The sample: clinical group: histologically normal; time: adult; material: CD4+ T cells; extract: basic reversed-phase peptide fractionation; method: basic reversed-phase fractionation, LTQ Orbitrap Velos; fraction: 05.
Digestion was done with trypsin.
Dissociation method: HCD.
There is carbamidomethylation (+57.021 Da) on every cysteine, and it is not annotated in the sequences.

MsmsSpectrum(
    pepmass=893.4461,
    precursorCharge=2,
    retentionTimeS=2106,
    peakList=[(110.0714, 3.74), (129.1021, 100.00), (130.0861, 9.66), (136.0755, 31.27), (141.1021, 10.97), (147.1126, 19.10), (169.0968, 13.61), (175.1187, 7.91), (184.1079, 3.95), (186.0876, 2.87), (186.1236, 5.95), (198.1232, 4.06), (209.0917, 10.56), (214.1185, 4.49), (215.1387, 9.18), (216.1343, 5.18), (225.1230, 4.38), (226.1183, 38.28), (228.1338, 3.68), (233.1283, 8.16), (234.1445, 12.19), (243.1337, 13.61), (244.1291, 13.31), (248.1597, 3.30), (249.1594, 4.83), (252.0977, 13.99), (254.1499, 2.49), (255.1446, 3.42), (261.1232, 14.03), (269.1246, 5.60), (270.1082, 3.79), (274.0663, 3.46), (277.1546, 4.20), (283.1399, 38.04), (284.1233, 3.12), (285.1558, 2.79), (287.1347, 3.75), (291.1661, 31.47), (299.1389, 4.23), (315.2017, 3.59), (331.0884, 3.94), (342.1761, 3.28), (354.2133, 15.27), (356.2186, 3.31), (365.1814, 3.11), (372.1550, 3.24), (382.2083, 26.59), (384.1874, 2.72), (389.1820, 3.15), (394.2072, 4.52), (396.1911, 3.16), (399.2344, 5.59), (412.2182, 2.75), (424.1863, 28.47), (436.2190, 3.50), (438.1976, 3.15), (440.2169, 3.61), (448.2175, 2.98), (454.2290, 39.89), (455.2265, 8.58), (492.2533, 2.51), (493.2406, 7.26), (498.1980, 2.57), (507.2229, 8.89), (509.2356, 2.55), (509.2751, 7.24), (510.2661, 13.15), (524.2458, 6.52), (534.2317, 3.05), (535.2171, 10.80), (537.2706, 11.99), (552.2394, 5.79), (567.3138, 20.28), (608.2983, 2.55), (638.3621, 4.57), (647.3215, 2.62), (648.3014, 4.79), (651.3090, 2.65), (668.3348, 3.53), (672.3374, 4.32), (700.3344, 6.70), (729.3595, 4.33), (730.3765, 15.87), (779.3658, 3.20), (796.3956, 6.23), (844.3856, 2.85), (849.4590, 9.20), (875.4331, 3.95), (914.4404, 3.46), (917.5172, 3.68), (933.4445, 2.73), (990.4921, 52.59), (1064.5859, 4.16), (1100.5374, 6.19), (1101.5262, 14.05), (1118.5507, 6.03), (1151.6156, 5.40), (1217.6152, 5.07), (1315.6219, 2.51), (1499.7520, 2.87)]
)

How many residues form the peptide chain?
Residue count: 15.

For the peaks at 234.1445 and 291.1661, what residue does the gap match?
Here the gap is 57.0216, a match for glycine (G) with its residue mass of 57.0215.

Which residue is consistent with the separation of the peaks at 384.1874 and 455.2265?
A difference of 71.0391 is observed; it matches alanine (A), residue mass 71.0371.

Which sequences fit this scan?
{"[Carbamyl]-DKPANVQPYYLYGSK": "almost certain, 99%"}

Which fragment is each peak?
y1-H2O = 129.1021, y1-NH3 = 130.0861, imm(Y) = 136.0755, y1 = 147.1126, y2-H2O = 216.1343, y2 = 234.1445, b2-H2O = 269.1246, b2-NH3 = 270.1082, internal PAN = 283.1399, internal ANV = 285.1558, b2 = 287.1347, y3 = 291.1661, internal NVQ = 342.1761, internal PANV = 382.2083, b3 = 384.1874, internal QPY = 389.1820, internal PYY = 424.1863, y4-H2O = 436.2190, b4-NH3 = 438.1976, internal YYL = 440.2169, y4 = 454.2290, b4 = 455.2265, internal PANVQ = 510.2661, internal PYYL = 537.2706, b5-NH3 = 552.2394, y5 = 567.3138, b6-NH3 = 651.3090, b6 = 668.3348, internal PYYLY = 700.3344, y6 = 730.3765, b7-NH3 = 779.3658, b7 = 796.3956, b8-H2O = 875.4331, y8 = 990.4921, y9-H2O = 1100.5374, y9-NH3 = 1101.5262, y9 = 1118.5507, y10 = 1217.6152, b11-NH3 = 1315.6219, y13 = 1499.7520

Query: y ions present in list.
y1, y2, y3, y4, y5, y6, y8, y9, y10 and y13.

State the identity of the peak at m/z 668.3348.
The peak at m/z 668.3348 comes from b6, that is, the first 6 residues (DKPANV), charge 1+.

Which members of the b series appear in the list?
b2, b3, b4, b6 and b7.